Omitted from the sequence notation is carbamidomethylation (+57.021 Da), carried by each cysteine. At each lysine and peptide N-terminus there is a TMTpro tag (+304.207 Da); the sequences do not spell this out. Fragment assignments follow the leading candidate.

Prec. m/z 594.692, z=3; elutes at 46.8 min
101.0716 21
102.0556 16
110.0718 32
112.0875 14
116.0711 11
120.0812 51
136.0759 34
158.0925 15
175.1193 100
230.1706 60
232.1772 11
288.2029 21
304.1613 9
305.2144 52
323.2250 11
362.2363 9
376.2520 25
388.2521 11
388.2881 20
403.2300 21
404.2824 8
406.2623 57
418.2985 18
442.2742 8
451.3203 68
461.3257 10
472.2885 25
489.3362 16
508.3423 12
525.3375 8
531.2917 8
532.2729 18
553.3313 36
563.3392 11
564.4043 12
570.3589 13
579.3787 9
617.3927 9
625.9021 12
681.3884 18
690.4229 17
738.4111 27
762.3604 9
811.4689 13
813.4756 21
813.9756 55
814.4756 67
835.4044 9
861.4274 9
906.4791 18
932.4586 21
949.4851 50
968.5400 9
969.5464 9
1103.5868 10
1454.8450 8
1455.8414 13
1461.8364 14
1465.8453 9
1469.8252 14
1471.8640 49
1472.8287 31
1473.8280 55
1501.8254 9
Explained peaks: 175.1193 is y1+, 304.1613 is y2+, 403.2300 is y3+, 532.2729 is y4+, 762.3604 is y6+, 861.4274 is y7+, 376.2520 is b1+, 489.3362 is b2+, 461.3257 is b3++, 625.9021 is b6++, 690.4229 is b7++, 158.0925 is y1-NH3+, 617.3927 is b6-NH3++, 102.0556 is E immonium, 112.0875 is R-NH3 immonium, 305.2144 is whole tag
Best hit: ALKVTEEVER, probability 99%
Molecular formula: C66[13C]14H138N16[15N]4O24; Share of listed intensity explained: 24%; Cleavages seen: 8 of 9; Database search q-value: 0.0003; Residues whose order the peaks leave open: T5-E6

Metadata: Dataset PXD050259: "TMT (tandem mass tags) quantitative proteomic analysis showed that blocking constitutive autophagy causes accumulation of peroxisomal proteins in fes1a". Organism: Arabidopsis thaliana. Sample details: material: seedlings; medium: MS solid medium. Protease used: trypsin. Instrument = Q Exactive HF; fragmentation = HCD.